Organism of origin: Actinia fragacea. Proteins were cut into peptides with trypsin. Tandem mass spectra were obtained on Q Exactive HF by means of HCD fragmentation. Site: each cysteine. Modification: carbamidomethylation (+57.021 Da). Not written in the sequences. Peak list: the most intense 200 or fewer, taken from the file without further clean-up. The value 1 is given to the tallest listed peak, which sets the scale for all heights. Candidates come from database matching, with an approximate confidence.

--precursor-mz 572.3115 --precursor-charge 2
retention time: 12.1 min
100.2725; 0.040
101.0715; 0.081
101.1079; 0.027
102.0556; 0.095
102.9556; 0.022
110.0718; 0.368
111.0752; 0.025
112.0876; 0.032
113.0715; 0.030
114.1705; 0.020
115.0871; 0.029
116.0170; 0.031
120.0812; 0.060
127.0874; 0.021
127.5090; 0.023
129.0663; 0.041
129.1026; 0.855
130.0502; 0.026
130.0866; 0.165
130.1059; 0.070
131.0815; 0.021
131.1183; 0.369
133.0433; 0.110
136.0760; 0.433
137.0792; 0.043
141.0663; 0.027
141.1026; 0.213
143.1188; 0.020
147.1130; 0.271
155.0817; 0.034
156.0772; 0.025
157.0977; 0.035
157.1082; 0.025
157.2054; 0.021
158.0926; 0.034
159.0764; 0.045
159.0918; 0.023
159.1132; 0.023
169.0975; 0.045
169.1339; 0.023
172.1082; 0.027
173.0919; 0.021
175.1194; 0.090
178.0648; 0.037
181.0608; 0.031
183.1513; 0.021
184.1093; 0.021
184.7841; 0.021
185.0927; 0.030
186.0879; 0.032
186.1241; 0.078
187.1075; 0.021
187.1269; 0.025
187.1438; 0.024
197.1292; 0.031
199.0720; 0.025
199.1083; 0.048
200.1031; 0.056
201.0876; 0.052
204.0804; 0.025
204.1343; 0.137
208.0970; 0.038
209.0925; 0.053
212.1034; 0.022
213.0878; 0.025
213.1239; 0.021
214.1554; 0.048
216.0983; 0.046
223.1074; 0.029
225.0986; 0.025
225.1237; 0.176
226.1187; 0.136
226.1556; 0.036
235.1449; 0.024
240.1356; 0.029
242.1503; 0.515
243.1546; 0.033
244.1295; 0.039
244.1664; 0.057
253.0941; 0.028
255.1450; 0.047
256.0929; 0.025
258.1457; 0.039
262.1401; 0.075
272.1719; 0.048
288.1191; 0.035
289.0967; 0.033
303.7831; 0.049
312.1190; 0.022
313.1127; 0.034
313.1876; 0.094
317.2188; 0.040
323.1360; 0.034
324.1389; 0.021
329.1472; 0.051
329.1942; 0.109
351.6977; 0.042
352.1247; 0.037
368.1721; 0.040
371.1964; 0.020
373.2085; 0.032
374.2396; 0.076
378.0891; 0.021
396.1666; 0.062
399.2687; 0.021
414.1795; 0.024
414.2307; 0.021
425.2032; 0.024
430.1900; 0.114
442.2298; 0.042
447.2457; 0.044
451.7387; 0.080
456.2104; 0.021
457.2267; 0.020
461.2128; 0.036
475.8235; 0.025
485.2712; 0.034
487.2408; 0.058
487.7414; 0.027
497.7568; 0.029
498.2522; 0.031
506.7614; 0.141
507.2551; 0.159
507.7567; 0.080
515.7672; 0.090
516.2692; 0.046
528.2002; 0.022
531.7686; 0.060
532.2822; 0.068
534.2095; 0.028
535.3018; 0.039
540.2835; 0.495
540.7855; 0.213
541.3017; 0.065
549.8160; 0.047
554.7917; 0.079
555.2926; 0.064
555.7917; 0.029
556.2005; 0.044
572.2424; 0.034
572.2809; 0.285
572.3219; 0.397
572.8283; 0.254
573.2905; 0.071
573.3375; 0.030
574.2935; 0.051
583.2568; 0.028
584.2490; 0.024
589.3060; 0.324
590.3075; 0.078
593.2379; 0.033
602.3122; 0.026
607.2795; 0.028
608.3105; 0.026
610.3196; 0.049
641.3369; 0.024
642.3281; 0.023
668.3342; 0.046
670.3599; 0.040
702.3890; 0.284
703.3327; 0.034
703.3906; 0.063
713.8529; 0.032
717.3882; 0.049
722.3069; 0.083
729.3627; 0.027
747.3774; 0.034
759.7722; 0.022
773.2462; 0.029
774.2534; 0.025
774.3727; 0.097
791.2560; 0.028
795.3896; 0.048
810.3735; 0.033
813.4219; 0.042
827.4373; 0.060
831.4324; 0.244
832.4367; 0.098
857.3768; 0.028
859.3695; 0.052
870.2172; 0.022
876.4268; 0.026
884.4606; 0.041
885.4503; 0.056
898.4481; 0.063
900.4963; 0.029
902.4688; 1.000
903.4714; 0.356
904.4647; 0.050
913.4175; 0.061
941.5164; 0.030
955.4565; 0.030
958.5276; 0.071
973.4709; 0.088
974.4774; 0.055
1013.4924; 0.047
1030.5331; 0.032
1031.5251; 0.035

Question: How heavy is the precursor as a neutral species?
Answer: Taking the proton mass 1.00728 off the m/z and then multiplying by 2 gives 1142.608 Da.

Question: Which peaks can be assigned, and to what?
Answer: 147.1130 = y(1); 262.1401 = y(2); 532.2822 = y(4); 589.3060 = y(5); 702.3890 = y(6); 351.6977 = y(6)^2+; 831.4324 = y(7); 902.4688 = y(8); 451.7387 = y(8)^2+; 1030.5331 = y(9); 515.7672 = y(9)^2+; 242.1503 = b(2); 313.1876 = b(3); 442.2298 = b(4); 129.1026 = y(1)-H2O; 130.0866 = y(1)-NH3; 244.1295 = y(2)-H2O; 813.4219 = y(7)-H2O; 884.4606 = y(8)-H2O; 885.4503 = y(8)-NH3; 1013.4924 = y(9)-NH3; 506.7614 = y(9)-H2O^2+; 507.2551 = y(9)-NH3^2+; 225.1237 = b(2)-NH3; 425.2032 = b(4)-NH3; 214.1554 = a(2); 329.1472 = int QAE; 101.0715 = immonium Q; 101.1079 = immonium K; 102.0556 = immonium E; 112.0876 = immonium R-NH3; 130.1059 = y(1)-H2O 13C; 243.1546 = b(2) 13C; 507.7567 = y(9)-NH3^2+ 13C; 516.2692 = y(9)^2+ 13C; 590.3075 = y(5) 13C; 703.3906 = y(6) 13C; 832.4367 = y(7) 13C; 903.4714 = y(8) 13C

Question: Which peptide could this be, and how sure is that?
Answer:
* LQAELGNRDK (99%)

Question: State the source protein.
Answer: Major antigen-like (LOC116302485, A0A6P8ILG1, Actinia tenebrosa), residues 1683 to 1692.

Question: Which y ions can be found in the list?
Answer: y1, y2, y4, y5, y6, y7, y8 and y9.

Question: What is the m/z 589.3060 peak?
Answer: What appears at m/z 589.3060 is y(5), namely the last 5 residues (GNRDK), charge 1+.